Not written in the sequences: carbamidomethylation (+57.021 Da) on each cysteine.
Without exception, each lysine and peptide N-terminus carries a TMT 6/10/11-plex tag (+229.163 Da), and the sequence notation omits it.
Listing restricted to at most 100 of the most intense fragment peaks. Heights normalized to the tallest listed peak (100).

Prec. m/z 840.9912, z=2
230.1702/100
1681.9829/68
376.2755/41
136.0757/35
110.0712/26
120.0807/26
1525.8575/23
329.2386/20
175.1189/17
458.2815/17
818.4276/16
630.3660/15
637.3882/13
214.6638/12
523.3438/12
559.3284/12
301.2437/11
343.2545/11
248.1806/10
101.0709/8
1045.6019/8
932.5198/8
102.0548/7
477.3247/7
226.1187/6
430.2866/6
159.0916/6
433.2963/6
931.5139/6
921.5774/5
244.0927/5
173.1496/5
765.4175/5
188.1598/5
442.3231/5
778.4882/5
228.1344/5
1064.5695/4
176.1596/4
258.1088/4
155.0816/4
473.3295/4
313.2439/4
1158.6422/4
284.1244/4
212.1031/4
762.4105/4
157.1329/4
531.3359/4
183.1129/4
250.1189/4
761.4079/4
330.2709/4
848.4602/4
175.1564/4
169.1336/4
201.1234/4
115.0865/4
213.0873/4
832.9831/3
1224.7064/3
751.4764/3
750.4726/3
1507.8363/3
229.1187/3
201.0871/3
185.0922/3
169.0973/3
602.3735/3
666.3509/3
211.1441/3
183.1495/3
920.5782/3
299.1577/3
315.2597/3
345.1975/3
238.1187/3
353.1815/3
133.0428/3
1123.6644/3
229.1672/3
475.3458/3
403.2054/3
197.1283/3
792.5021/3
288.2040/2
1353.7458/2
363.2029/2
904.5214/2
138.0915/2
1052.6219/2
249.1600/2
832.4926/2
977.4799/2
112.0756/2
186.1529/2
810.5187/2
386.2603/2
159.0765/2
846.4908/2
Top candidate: VETAMGLLNFK 0.99
Modifications: only the fixed ones | Chemical formula: C71[13C]8H131N15[15N]2O20S | Precursor mass error: -0.5 ppm | Explained intensity: 41% | Bond coverage: 10 of 10 | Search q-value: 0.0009 | Source protein: Citramalyl-CoA lyase, mitochondrial (CLYBL, Q8N0X4) | Residues: 170-180 | Organism: Homo sapiens | Precursor neutral mass: 1679.968 Da | Specificity: one end was not made by the enzyme
Peak identities:
102.0548,Imm-E
120.0807,Imm-F
230.1702,cleaved tag
301.2437,a1
329.2386,b1
376.2755,y1
430.2866,a2
458.2815,b2
523.3438,y2
531.3359,a3
559.3284,b3
602.3735,a4
630.3660,b4
637.3882,y3
750.4726,y4
761.4079,b5
818.4276,b6
920.5782,y6
931.5139,b7
1158.6422,b9

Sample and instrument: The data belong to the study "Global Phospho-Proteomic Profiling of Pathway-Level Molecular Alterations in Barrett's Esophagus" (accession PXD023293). The sample material stems from Homo sapiens. Recorded for this sample: material: esophageal biopsy; multiplexed: Barrett's esophagus, paired adjacent normal and non-Barrett's control biopsies. Digest: trypsin. Acquisition instrument: Q Exactive HF-X. Processing: isotope clusters collapsed and converted to charge 1; other peaks left as measured.